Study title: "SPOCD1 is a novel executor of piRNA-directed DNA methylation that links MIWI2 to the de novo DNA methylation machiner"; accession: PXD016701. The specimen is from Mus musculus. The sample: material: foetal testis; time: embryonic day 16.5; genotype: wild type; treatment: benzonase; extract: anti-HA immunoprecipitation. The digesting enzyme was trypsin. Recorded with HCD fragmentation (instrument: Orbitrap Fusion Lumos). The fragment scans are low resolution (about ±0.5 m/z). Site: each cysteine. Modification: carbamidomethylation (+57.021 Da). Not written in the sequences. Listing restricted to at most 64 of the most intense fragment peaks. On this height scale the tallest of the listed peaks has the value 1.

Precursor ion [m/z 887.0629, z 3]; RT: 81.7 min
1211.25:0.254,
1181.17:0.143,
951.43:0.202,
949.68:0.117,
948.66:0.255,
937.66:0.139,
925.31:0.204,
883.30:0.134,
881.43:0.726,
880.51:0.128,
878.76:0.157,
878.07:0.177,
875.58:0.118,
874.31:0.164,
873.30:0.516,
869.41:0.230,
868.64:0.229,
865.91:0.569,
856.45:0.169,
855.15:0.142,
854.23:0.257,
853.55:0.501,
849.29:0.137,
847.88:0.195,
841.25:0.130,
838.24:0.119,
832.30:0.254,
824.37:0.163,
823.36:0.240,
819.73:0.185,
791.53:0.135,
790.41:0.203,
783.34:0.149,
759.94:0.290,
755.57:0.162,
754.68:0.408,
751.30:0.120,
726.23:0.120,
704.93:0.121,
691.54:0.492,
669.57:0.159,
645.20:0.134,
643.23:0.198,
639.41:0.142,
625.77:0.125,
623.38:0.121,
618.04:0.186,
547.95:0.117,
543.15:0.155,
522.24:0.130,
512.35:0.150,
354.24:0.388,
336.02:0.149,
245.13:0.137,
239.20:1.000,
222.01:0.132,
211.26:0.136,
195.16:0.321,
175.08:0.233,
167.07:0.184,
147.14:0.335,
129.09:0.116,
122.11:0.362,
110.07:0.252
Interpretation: THDGTCNNLQHPM[+15.9949]WGASLTAFER
Confidence: 99%
Modified residues: oxidation on M13
Molecular formula: C112H167N35O37S2
Calculated mass: 2658.1704 Da
Error: -1.3 ppm
Protein: Peroxidasin homolog (Pxdn, Q3UQ28)
Taxon: Mus musculus
Precursor neutral mass: 2658.167 Da
Fragment assignments:
1211.25:0.254 = y21 2+,
1181.17:0.143 = unassigned,
951.43:0.202 = y9,
949.68:0.117 = unassigned,
948.66:0.255 = unassigned,
937.66:0.139 = y16 2+,
925.31:0.204 = unassigned,
883.30:0.134 = b15 2+ or b8-NH3,
881.43:0.726 = unassigned,
880.51:0.128 = y15 2+,
878.76:0.157 = unassigned,
878.07:0.177 = unassigned,
875.58:0.118 = unassigned,
874.31:0.164 = unassigned,
873.30:0.516 = unassigned,
869.41:0.230 = unassigned,
868.64:0.229 = unassigned,
865.91:0.569 = unassigned,
856.45:0.169 = unassigned,
855.15:0.142 = unassigned,
854.23:0.257 = unassigned,
853.55:0.501 = y22 3+,
849.29:0.137 = unassigned,
847.88:0.195 = unassigned,
841.25:0.130 = unassigned,
838.24:0.119 = unassigned,
832.30:0.254 = unassigned,
824.37:0.163 = y7 iso1,
823.36:0.240 = y7,
819.73:0.185 = unassigned,
791.53:0.135 = unassigned,
790.41:0.203 = unassigned,
783.34:0.149 = unassigned,
759.94:0.290 = y13 2+,
755.57:0.162 = unassigned,
754.68:0.408 = unassigned,
751.30:0.120 = unassigned,
726.23:0.120 = unassigned,
704.93:0.121 = unassigned,
691.54:0.492 = y12 2+,
669.57:0.159 = unassigned,
645.20:0.134 = unassigned,
643.23:0.198 = y11 2+,
639.41:0.142 = unassigned,
625.77:0.125 = unassigned,
623.38:0.121 = y5,
618.04:0.186 = unassigned,
547.95:0.117 = unassigned,
543.15:0.155 = unassigned,
522.24:0.130 = y4,
512.35:0.150 = unassigned,
354.24:0.388 = b3,
336.02:0.149 = unassigned,
245.13:0.137 = unassigned,
239.20:1.000 = b2,
222.01:0.132 = unassigned,
211.26:0.136 = unassigned,
195.16:0.321 = unassigned,
175.08:0.233 = y1,
167.07:0.184 = unassigned,
147.14:0.335 = unassigned,
129.09:0.116 = unassigned,
122.11:0.362 = unassigned,
110.07:0.252 = Imm-H